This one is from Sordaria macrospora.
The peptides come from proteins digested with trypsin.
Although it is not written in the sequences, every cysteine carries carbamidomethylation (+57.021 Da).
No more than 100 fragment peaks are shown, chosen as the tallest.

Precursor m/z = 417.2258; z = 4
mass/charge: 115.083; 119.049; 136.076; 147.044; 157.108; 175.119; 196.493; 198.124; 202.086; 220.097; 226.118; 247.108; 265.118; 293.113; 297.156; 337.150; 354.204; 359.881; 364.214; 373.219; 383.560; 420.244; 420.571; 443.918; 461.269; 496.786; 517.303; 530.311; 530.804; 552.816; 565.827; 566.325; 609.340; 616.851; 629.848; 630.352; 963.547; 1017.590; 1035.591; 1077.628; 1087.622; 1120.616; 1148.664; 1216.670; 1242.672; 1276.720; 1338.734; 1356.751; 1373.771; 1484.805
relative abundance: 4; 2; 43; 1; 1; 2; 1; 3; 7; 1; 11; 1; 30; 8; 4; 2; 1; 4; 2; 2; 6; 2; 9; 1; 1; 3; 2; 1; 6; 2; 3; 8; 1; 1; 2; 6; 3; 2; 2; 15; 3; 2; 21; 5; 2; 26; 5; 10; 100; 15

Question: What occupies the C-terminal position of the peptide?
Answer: Arginine (R).

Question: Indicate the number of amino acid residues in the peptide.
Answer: 14 residues.

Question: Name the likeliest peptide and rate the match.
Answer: YEPQAPPRPTRPTR
Confidence in the match: 99%

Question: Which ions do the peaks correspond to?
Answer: [(136.08, "Y immonium"), (157.11, "y_1-H2O"), (175.12, "y_1"), (198.12, "int. PQ-CO"), (226.12, "int. PQ"), (265.12, "a_2"), (293.11, "b_2"), (297.16, "int. PQA"), (359.88, "y_9 3+"), (364.21, "y_6 2+"), (373.22, "y_3"), (383.56, "y_10 3+"), (530.31, "y_9-H2O 2+"), (530.80, "y_9-NH3 2+"), (565.83, "y_10-H2O 2+"), (566.33, "y_10-NH3 2+"), (630.35, "y_11-NH3 2+"), (963.55, "y_8-NH3"), (1077.63, "y_9"), (1148.66, "y_10"), (1276.72, "y_11"), (1356.75, "y_12-NH3"), (1373.77, "y_12"), (1484.81, "y_13-H2O")]

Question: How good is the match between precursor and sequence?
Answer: From the calculated m/z, 417.2259, an error of -0.4 ppm follows.